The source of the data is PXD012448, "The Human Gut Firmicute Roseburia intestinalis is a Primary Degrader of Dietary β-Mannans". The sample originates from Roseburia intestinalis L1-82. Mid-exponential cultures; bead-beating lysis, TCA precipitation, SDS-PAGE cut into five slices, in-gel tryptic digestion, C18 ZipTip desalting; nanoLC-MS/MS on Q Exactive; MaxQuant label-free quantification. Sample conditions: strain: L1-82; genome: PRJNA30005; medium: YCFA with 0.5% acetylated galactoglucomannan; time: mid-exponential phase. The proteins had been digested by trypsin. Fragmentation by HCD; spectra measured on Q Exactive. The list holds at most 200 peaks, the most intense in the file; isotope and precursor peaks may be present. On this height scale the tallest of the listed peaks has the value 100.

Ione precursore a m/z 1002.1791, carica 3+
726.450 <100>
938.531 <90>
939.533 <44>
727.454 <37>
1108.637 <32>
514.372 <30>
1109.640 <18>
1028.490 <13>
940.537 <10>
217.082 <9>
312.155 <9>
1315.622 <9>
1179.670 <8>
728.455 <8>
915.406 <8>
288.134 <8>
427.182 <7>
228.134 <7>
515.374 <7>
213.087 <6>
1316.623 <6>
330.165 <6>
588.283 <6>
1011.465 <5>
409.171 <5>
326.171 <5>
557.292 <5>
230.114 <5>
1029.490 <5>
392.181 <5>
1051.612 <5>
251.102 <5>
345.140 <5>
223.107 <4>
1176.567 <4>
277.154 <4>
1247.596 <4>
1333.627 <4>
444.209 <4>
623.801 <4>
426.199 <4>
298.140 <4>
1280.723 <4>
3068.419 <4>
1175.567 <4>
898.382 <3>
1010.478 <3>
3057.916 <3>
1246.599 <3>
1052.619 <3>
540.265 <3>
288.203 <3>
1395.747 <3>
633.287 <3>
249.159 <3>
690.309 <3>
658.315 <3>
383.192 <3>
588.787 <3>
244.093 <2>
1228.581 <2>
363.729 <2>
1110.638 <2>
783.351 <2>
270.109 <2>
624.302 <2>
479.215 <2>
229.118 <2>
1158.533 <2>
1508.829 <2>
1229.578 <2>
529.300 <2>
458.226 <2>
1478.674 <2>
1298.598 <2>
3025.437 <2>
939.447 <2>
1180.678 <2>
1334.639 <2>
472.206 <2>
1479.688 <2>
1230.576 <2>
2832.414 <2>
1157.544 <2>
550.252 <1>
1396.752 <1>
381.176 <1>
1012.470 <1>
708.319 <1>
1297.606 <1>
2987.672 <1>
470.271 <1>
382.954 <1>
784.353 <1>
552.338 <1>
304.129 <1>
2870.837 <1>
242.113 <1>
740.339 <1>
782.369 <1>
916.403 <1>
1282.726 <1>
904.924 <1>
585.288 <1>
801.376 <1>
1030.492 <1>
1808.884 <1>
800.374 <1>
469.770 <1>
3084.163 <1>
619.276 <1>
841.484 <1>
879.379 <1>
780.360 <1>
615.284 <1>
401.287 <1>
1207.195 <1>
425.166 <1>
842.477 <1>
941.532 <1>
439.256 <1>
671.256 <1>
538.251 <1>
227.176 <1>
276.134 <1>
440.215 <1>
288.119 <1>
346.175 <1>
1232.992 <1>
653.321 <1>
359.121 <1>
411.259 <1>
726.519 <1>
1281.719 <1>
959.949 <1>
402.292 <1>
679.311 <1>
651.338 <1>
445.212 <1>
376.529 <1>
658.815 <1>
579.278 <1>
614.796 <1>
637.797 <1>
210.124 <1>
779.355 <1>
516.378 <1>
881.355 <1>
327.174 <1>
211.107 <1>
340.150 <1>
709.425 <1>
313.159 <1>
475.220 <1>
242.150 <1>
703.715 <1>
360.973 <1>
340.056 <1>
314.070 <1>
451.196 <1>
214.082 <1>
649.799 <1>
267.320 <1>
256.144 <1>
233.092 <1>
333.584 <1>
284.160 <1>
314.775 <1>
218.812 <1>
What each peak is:
210.124 b2-18
211.107 b2-17
213.087 PD internal
217.082 SE internal
223.107 SY-28 internal
227.176 LL internal
228.134 b2
229.118 DL internal
230.114 TAG internal
233.092 SY-18 internal
242.150 AGI internal
244.093 NE internal
249.159 YL-28 internal
251.102 SY internal
270.109 DTA-18 internal
277.154 YL internal
288.119 DTA internal
288.203 y2
298.140 b3-17
312.155 SEL-18 internal
313.159 SEL-18 internal 13C
326.171 IPD internal
327.174 IPD internal 13C
330.165 SEL internal
345.140 DTAG internal
359.121 NED internal
363.729 y6^2+
383.192 GIPD internal
392.181 YLD internal
401.287 y3
425.166 PDPD internal
426.199 b4-18
427.182 b4-17
439.256 PDLL internal
444.209 b4
445.212 b4 13C
469.770 y8^2+
470.271 y8^2+ 13C
472.206 LNED internal
479.215 SYLD internal
514.372 y4
515.374 y4 13C
516.378 y4 13C2
529.300 a5
538.251 PDPDL internal
540.265 b5-17
552.338 PDLLI internal
557.292 b5
651.338 PDPDLL internal
653.321 b6-18
709.425 y6-17
726.450 y6
727.454 y6 13C
728.455 y6 13C2
782.369 b7-18
783.351 b7-17
784.353 b7-17 13C
800.374 b7
801.376 b7 13C
841.484 y7
898.382 b8-17
915.406 b8
916.403 b8 13C
938.531 y8
939.533 y8 13C
940.537 y8 13C2
941.532 y8 13C3
1010.478 b9-18
1011.465 b9-17
1012.470 b9-17 13C
1028.490 b9
1029.490 b9 13C
1030.492 b9 13C2
1051.612 y9
1052.619 y9 13C
1108.637 y10
1109.640 y10 13C
1110.638 y10 13C2
1157.544 b10-18
1158.533 b10-17
1175.567 b10
1176.567 b10 13C
1179.670 y11
1180.678 y11 13C
1228.581 b11-18
1229.578 b11-18 13C
1230.576 b11-18 13C2
1246.599 b11
1247.596 b11 13C
1280.723 y12
1281.719 y12 13C
1282.726 y12 13C2
1315.622 b12-18
1316.623 b12-18 13C
1333.627 b12
1334.639 b12 13C
1395.747 y13
1396.752 y13 13C
1478.674 b13-18
1479.688 b13-18 13C
1508.829 y14
Match: QVSELNEDLFASYLDTAGIPDPDLLIR, secure
Mods: none | Molecular formula: C134H210N32O46 | Precursor mass error: +2.6 ppm | Share of listed intensity explained: 86% | Cleavages seen: 21 of 26 | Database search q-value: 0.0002 | Protein: Isoprenyl transferase (uppS, A0AAQ2Z7P2) | Position in protein: 180-206 | Species: Roseburia intestinalis | Observed mass: 3003.515 Da